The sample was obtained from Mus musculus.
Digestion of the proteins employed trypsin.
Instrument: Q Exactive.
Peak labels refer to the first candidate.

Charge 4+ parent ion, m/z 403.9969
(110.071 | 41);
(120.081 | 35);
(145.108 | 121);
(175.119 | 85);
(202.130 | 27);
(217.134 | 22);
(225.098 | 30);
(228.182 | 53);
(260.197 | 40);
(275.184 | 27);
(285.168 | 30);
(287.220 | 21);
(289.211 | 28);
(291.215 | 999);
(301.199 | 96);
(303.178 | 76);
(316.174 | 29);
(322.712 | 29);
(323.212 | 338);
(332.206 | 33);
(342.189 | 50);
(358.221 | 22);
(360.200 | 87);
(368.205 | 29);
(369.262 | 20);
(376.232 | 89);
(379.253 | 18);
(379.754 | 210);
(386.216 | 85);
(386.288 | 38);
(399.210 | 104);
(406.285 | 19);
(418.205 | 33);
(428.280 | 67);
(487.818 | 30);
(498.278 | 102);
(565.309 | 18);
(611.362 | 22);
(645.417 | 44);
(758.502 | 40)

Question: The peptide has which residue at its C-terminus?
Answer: R = arginine.

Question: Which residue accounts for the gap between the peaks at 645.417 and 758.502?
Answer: Here the gap is 113.085, a match for leucine or isoleucine (L/I) with its residue mass of 113.084.

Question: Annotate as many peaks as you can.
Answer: b3++ (323.21); b4++ (379.75); cleaved tag (145.11); y3 (399.21); y4 (498.28); y1 (175.12); b5++ (428.28); b3 (645.42); H immonium (110.07); b4 (758.50); F immonium (120.08); y5 (611.36)

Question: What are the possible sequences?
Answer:
1. (+144.10)-LK(+144.10)DLPFIVSHR [good, 90%]